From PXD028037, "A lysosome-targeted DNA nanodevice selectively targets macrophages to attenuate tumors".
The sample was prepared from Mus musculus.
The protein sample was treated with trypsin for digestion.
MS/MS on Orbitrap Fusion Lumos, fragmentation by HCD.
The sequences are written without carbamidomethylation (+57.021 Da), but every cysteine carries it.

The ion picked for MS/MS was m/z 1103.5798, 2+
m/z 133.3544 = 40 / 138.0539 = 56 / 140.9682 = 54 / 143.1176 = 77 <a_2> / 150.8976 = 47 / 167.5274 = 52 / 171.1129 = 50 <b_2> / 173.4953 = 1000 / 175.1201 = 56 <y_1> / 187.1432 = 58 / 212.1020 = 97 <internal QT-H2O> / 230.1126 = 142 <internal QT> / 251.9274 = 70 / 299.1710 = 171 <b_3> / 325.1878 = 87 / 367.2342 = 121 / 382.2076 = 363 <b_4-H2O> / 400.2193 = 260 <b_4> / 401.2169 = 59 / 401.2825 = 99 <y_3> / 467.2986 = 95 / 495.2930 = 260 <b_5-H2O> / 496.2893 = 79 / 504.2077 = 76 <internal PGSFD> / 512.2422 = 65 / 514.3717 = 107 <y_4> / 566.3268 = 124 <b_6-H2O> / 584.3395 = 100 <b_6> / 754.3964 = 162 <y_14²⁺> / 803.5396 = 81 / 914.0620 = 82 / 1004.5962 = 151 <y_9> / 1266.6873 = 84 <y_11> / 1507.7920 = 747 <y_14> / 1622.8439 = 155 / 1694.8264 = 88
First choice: GIQTLADPGSFDSNAFALLLR
Est. probability: 99%
Also possible: none
Modified residues: none | Chemical formula: C99H156N26O31 | Precursor error: +0.9 ppm | Cleavages seen: 10 of 20 | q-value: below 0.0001 | Taxon: Mus musculus | Stretches of unproven order: G1-I2, L5-A6, P8-S10, F11-D12, S13-A17